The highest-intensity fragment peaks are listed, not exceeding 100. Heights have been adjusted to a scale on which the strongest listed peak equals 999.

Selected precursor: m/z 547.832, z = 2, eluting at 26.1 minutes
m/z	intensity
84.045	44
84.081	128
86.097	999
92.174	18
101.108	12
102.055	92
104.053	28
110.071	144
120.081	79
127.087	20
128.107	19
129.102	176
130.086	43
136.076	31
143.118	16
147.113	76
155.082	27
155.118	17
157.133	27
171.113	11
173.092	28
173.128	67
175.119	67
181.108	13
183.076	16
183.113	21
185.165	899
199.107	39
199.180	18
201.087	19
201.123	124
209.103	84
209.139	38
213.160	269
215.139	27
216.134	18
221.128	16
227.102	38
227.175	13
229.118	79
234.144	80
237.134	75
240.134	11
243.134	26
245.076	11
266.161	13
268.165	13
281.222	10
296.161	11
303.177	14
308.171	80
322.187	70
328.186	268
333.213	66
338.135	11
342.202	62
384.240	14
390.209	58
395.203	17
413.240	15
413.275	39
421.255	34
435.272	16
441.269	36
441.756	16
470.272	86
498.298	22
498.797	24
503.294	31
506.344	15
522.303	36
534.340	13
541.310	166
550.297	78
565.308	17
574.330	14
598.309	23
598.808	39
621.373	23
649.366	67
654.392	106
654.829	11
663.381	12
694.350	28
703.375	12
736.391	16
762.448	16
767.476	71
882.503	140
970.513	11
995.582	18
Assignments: y1 +K (147.11), y2 +S (234.14), y3 +V (333.21), y4 +H (470.27), y5 +A (541.31), y6 +I (654.39), y7 +L (767.48), y7 2+ (384.24), y8 +D (882.50), y8 2+ (441.76), y9 +L (995.58), y9 2+ (498.30), b2 +VL (213.16), b3 +D (328.19), b4 +L (441.27), b7 +IAH (762.45), y1-H2O (129.10), y1-NH3 (130.09), y2-H2O (216.13), a2 (185.17), a4 (413.28), internal AH-CO (181.11), internal LI-CO (199.18), internal LD-CO (201.12), internal AH (209.10), internal HV-CO (209.14), internal LI (227.18), internal LD (229.12), internal HV (237.13), internal AHV (308.17), internal IAH (322.19), internal LDL (342.20), internal AHVS (395.20), internal DLIA (413.24), internal IAHV (421.26), internal LIAH (435.27), Imm-K-NH3 (84.08), Imm-L/I (86.10), Imm-K (101.11), Imm-H (110.07), y9 2+ isotope (498.80)
Proposed peptides: {"VLDLIAHVSK": "near certain, 99%"}
Mods: none | Formula: C50H87N13O14 | Theoretical neutral mass: 1093.6495 Da | Matched intensity: 77% | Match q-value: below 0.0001 | From protein: Glyceraldehyde-3-phosphate dehydrogenase (gap, B6ENP0) | Location: 321-330 | Neutral mass: 1093.649 Da
Probably co-isolated: KHILTVMDEAISGAR/3 at m/z 547.63, with y1 (175.12), b2 (266.16), y3 (303.18), y4 (390.21), y5 (503.29), y6 (574.33), y7 (703.38)

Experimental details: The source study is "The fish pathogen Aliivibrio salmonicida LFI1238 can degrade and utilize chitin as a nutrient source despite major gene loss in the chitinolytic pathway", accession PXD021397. Source species: Aliivibrio salmonicida LFI1238. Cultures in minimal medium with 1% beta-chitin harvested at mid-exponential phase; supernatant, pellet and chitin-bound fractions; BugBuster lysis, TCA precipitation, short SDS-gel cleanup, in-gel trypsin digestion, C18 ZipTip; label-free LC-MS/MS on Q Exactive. Conditions of this sample: strain: LFI1238; medium: minimal medium with 1% beta-chitin as sole carbon source; time: mid-exponential phase. The proteins had been digested by trypsin. Fragmentation was carried out by HCD, with Q Exactive as the instrument.